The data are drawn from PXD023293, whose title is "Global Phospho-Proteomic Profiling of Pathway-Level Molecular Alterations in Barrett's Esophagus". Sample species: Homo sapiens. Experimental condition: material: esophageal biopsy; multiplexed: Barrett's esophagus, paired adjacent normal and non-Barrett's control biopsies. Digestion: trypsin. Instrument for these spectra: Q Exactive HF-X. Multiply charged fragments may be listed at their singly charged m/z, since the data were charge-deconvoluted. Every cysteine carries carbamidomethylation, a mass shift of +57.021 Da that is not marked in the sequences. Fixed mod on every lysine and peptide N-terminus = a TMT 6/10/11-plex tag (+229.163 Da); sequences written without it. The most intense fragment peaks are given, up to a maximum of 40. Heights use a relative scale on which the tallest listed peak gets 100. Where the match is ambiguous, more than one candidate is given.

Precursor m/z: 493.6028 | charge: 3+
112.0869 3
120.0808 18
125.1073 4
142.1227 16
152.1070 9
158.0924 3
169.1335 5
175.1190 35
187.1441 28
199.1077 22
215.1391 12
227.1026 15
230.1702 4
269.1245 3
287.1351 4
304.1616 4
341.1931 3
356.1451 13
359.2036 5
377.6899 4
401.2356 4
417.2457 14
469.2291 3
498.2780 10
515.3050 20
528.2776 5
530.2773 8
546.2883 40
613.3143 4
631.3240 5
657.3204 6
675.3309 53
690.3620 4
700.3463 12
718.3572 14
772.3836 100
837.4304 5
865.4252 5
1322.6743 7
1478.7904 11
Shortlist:
* GNETSFVPSRR	near certain
Formula: C60[13C]4H104N19[15N]O20; Calculated mass: 1477.7840 Da; Explained intensity: 31%; Backbone bonds with an ion: 7 of 10; From protein: Myosin-11 (MYH11, P35749); Protein positions: 1931-1941; Protein's organism: Homo sapiens; Measured neutral mass: 1477.787 Da
Fragment ions: 112.0869 = imm R-NH3 | 120.0808 = imm F | 158.0924 = y1-NH3 | 175.1190 = y1 | 230.1702 = whole tag | 341.1931 = int. PSR | 401.2356 = b2 | 498.2780 = y4-NH3 | 515.3050 = y4 | 530.2773 = b3 | 613.3143 = b4-H2O | 631.3240 = b4 | 690.3620 = a5 | 700.3463 = b5-H2O | 718.3572 = b5 | 837.4304 = a6 | 865.4252 = b6 | 1478.7904 = parent